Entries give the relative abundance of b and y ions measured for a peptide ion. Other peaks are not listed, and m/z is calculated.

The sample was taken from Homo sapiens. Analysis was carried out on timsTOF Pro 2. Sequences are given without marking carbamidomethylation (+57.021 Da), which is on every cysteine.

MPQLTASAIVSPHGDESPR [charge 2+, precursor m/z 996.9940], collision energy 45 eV
```text
* 488.246 -> 100 (y4)
* 913.481 -> 90 (b9)
* 1080.507 -> 86 (y10)
* 357.159 -> 78 (b3)
* 660.295 -> 78 (y6)
* 981.438 -> 71 (y9)
* 229.101 -> 55 (b2)
* 470.243 -> 55 (b4)
* 642.328 -> 51 (b6)
* 729.360 -> 49 (b7)
* 894.406 -> 45 (y8)
* 1012.550 -> 45 (b10)
* 1193.591 -> 45 (y11)
* 1351.660 -> 29 (y13)
* 359.204 -> 24 (y3)
* 571.291 -> 22 (b5)
* 800.397 -> 20 (b8)
* 1099.582 -> 20 (b11)
```

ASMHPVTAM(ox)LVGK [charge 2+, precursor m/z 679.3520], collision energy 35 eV
```text
* 427.176 -> 100 (b4)
* 931.528 -> 96 (y9)
* 524.229 -> 72 (b5)
* 416.287 -> 68 (y4)
* 303.203 -> 63 (y3)
* 204.134 -> 57 (y2)
* 563.322 -> 57 (y5)
* 834.475 -> 56 (y8)
* 634.359 -> 53 (y6)
* 735.407 -> 53 (y7)
* 1154.570 -> 35 (b11)
* 724.345 -> 27 (b7)
* 942.417 -> 16 (b9)
* 1068.587 -> 15 (y10)
* 795.382 -> 13 (b8)
```

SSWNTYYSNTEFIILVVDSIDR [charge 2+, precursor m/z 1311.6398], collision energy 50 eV
```text
* 739.305 -> 100 (b6)
* 605.289 -> 93 (y5)
* 902.368 -> 93 (b7)
* 803.426 -> 84 (y7)
* 576.241 -> 57 (b5)
* 916.510 -> 32 (y8)
* 704.357 -> 27 (y6)
```

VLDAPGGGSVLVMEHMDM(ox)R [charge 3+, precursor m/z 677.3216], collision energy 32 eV
```text
* 437.181 -> 100 (y3)
* 754.373 -> 98 (b9)
* 638.796 -> 93 (y10^2+)
* 854.905 -> 93 (b17^2+)
* 589.262 -> 85 (y9^2+)
* 213.160 -> 82 (b2)
* 909.403 -> 80 (y17^2+)
* 322.154 -> 75 (y2)
* 710.823 -> 75 (y12^2+)
* 328.187 -> 68 (b3)
* 705.281 -> 45 (y5)
* 816.371 -> 45 (y15^2+)
* 568.222 -> 43 (y4)
* 851.889 -> 42 (y16^2+)
* 767.844 -> 40 (y14^2+)
* 965.364 -> 38 (y7)
* 739.333 -> 37 (y13^2+)
* 965.945 -> 37 (y18^2+)
* 399.224 -> 20 (b4)
* 1177.516 -> 20 (y9)
```

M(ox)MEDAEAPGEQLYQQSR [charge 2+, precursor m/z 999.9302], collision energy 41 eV
```text
* 390.210 -> 100 (y3)
* 723.232 -> 82 (b6)
* 794.270 -> 71 (b7)
* 1276.628 -> 69 (y11)
* 518.268 -> 68 (y4)
* 681.331 -> 57 (y5)
* 262.151 -> 28 (y2)
* 594.190 -> 28 (b5)
* 794.416 -> 28 (y6)
* 523.153 -> 13 (b4)
* 922.474 -> 11 (y7)
* 1205.591 -> 11 (y10)
```

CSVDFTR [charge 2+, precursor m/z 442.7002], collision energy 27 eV
```text
* 637.330 -> 100 (y5)
* 538.262 -> 56 (y4)
* 423.235 -> 50 (y3)
* 724.362 -> 37 (y6)
* 248.070 -> 17 (b2)
* 276.167 -> 12 (y2)
* 462.165 -> 7 (b4)
* 347.138 -> 6 (b3)
```

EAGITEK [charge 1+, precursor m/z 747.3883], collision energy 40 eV
```text
* 276.155 -> 100 (y2)
* 490.287 -> 91 (y4)
* 377.203 -> 55 (y3)
* 547.309 -> 27 (y5)
* 618.346 -> 23 (y6)
```